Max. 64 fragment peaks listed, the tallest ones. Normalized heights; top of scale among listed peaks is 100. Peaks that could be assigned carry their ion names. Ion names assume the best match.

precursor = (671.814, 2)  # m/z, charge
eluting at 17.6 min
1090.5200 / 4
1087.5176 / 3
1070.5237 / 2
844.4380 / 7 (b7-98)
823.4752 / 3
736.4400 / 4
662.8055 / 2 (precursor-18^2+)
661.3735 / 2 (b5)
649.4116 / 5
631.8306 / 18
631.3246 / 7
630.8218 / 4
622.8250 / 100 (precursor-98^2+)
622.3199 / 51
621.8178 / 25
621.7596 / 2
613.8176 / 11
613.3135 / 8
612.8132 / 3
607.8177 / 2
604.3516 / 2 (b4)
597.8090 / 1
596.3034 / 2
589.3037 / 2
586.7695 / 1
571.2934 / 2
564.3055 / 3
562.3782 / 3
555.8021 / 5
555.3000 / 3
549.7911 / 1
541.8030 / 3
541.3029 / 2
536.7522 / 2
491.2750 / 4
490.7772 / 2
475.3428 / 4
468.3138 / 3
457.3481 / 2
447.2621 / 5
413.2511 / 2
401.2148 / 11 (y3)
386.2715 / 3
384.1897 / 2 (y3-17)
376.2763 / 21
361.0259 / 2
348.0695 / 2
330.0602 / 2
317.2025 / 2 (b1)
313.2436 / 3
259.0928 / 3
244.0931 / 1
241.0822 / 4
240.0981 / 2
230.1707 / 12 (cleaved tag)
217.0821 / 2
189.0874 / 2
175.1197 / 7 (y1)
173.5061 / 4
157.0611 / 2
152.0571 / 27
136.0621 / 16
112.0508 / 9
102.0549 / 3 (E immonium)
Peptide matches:
1) (+229.16)-SSSLGNS(+79.97)PER | 99%
Theoretical neutral mass: 1341.6129 Da | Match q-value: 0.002 | Order taken from the database: S2-L4, N6-S7, P8-E9

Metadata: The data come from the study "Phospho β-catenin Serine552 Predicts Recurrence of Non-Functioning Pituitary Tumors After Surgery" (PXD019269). Taxonomy: Homo sapiens. Recorded for this sample: material: pituitary tumour tissue; clinical group: non-functioning pituitary tumour; extract: TiO2 phosphopeptide enrichment; tmt channels: non-invasive/non-recurrent (126), invasive (127, 129), recurrent (130); fraction: bRPLC fraction 6. Proteins were subjected to digestion with trypsin. Spectra were recorded on LTQ Orbitrap using HCD fragmentation.